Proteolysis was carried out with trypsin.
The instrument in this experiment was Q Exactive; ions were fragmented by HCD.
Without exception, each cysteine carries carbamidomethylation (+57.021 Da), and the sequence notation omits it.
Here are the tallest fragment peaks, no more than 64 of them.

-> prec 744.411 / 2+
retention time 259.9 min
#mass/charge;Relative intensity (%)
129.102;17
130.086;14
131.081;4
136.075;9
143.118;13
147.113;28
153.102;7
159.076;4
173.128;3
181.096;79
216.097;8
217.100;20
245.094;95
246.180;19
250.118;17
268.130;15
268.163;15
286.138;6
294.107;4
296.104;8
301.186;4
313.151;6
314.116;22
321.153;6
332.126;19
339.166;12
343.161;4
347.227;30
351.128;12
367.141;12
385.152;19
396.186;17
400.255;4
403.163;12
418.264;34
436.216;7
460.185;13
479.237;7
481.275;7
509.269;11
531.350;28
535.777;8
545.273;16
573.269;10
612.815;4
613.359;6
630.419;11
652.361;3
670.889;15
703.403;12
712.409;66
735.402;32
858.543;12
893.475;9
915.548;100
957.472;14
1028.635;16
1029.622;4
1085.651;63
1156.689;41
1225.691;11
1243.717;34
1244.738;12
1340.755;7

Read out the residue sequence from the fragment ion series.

Precursor m/z = 744.411, charge = 2+, neutral mass = 1486.807 Da.

y series, C-terminal residue first, counted from water plus a proton (19.018):
y1 147.113: +128.095 = K
y2 246.180: +99.067 = V
y3 347.227: +101.047 = T
y4 418.264: +71.037 = A
y5 531.350: +113.086 = L/I
y6 630.419: +99.069 = V
y(n) 915.548: +285.129 = possibly E + R, or V + W (order not shown)
y(n) 1028.635: +113.087 = L/I
y(n) 1085.651: +57.016 = G
y(n) 1156.689: +71.038 = A
y(n) 1243.717: +87.028 = S
Last y ion to whole peptide (MH+): 244.10 = possibly M(+15.99) + P (order not shown)

b series, N-terminal end first, starting from the mass of a proton (1.007):
b2 245.094: +244.087 = possibly D + E, or M(+15.99) + P (order not shown)
b3 332.126: +87.032 = S
b4 403.163: +71.037 = A
b5 460.185: +57.022 = G
b6 573.269: +113.084 = L/I
b(n) 957.472: +384.203 = an unresolved gap

Sequence with mass gaps: [gap 244.087]SAGL[gap 285.129]VLATVK. Mass does not tell L from I, so L stands for either.

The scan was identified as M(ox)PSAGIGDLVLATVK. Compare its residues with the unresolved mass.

244.087: M(ox)P, 244.088 by calculation
285.129: GDL, 285.132 by calculation
Its calculated mass is 1486.807 Da, and the precursor gives 1486.807.

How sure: secure, 99%
Peak identities:
129.102: y1-18
130.086: y1-17
131.081: SA-28 internal
147.113: y1
159.076: SA internal
181.096: b2-64
216.097: SAG internal
217.100: a2
245.094: b2
246.180: y2
268.130: b3-64
286.138: IGD internal
313.151: PSAG internal
314.116: b3-18
332.126: b3
339.166: b4-64
343.161: GIGD internal
347.227: y3
385.152: b4-18
396.186: b5-64
400.255: y4-18
403.163: b4
418.264: y4
460.185: b5
509.269: b6-64
531.350: y5
545.273: a6
573.269: b6
613.359: y13-18^2
630.419: y6
670.889: y14^2
712.409: prec-64^2
735.402: prec-18^2
893.475: b10-64
915.548: y9
957.472: b10
1028.635: y10
1085.651: y11
1156.689: y12
1243.717: y13